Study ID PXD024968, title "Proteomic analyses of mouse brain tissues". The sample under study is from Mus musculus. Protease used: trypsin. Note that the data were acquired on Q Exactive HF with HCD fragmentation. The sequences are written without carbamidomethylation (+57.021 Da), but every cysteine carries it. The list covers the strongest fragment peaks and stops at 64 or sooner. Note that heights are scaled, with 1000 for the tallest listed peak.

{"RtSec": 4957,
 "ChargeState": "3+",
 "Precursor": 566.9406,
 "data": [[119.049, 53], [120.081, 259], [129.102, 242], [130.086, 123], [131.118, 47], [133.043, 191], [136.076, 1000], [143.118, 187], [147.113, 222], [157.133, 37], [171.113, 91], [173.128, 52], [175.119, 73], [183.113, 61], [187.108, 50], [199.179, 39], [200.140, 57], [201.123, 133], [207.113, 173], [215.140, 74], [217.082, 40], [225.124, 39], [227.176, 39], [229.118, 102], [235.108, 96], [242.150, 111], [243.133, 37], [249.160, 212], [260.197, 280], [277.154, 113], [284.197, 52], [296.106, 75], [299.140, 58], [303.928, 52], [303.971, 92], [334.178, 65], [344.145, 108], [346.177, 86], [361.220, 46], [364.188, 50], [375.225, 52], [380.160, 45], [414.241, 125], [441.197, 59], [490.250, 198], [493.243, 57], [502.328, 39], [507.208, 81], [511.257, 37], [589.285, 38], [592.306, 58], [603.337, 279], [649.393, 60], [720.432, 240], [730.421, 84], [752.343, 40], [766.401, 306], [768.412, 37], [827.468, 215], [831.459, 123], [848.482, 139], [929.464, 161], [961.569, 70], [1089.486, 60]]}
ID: LYSFVCYYLDDLK
Certainty: confident, 99%
Next best: -
Modified residues: only the fixed ones
Error: -0.7 ppm
Source protein: Myomesin-1 (Myom1, Q62234)
Residues: 1459-1471
Protein's organism: Mus musculus
Precursor neutral mass: 1697.800 Da
Assigned peaks: 120.08 is imm(F), 129.10 is y1-H2O+, 130.09 is y1-NH3+, 133.04 is imm(C(cam)), 136.08 is imm(Y), 147.11 is y1+, 201.12 is int(LD-CO), 207.11 is int(SF-CO), 229.12 is int(LD), 235.11 is int(SF), 249.16 is a2+, 260.20 is y2+, 277.15 is b2+, 334.18 is int(SFV), 344.15 is int(LDD), 346.18 is b3-H2O+, 364.19 is b3+, 375.23 is y3+, 490.25 is y4+, 493.24 is b4-H2O+, 507.21 is int(YLDD), 511.26 is b4+, 603.34 is y5+, 752.34 is b6-H2O+, 766.40 is y6+, 929.46 is y7+, 1089.49 is y8+
Probable co-eluting peptide: GLLQAFELLK [z=2] - 171.11 is b2+, 284.20 is b3+, 502.33 is y4+, 649.39 is y5+, 720.43 is y6+, 961.57 is y8+